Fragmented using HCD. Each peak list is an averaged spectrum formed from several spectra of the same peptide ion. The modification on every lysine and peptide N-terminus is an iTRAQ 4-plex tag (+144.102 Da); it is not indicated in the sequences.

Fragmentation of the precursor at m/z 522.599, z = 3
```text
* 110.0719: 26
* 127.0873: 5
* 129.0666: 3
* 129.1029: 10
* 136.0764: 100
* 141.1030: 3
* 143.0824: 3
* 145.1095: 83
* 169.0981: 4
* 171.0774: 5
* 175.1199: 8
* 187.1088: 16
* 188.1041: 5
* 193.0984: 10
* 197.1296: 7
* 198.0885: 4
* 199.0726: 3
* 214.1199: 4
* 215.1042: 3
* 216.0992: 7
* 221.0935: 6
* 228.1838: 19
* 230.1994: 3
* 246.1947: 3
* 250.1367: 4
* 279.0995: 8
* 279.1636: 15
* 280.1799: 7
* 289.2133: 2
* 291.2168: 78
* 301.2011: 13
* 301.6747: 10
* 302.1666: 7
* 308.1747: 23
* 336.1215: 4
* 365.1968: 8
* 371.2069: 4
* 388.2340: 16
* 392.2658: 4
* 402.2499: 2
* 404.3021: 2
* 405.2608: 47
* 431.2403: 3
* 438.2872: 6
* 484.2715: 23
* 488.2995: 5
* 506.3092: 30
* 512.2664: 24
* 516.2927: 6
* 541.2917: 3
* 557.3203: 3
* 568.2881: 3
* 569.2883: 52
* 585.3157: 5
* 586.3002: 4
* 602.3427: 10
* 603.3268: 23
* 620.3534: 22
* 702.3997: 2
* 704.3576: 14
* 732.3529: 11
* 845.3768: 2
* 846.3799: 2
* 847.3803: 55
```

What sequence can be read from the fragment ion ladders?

Precursor: m/z 522.599; charge: 3+; neutral mass: 1564.775 Da.

y ions: C-terminus first, starting mass water plus a proton (19.018):
y1 291.2168: +272.1990 = K(+144.10)
y2 405.2608: +114.0440 = N
y3 506.3092: +101.0484 = T
y4 620.3534: +114.0442 = N
Intact peptide (MH+) less the final y ion: 945.43 = a gap, not read here

Series: b; read from: N-terminus; start: a proton (1.007):
b1 308.1747: +307.1674 = Y with the terminal +144.10
b2 365.1968: +57.0221 = G
b3 512.2664: +147.0696 = F
b4 569.2883: +57.0219 = G
b5 732.3529: +163.0646 = Y
b6 847.3803: +115.0274 = D

Between the cleavages of b 847.3803 and y 620.3534, by the precursor mass: 99.06 = V

Spectrum assigned to YGFGYDVNTNK (calc. 1564.777 Da).

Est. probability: 0.99
Fragment ions: 136.0764 [Imm-Y], 145.1095 [whole tag], 187.1088 [int(DV-CO)], 188.1041 [int(NT-CO)], 193.0984 [int(GY-CO)], 198.0885 [int(NT-H2O)], 214.1199 [int(VN)], 215.1042 [int(DV)], 216.0992 [int(NT)], 221.0935 [int(GY)], 279.0995 [int(YD)], 280.1799 [a1], 291.2168 [y1], 301.6747 [y4-H2O 2+], 302.1666 [y4-NH3 2+], 308.1747 [b1], 336.1215 [int(GYD)], 365.1968 [b2], 388.2340 [y2-NH3], 405.2608 [y2], 484.2715 [a3], 488.2995 [y3-H2O], 506.3092 [y3], 512.2664 [b3], 541.2917 [a4], 569.2883 [b4], 602.3427 [y4-H2O], 603.3268 [y4-NH3], 620.3534 [y4], 702.3997 [y5-NH3], 704.3576 [a5], 732.3529 [b5], 847.3803 [b6]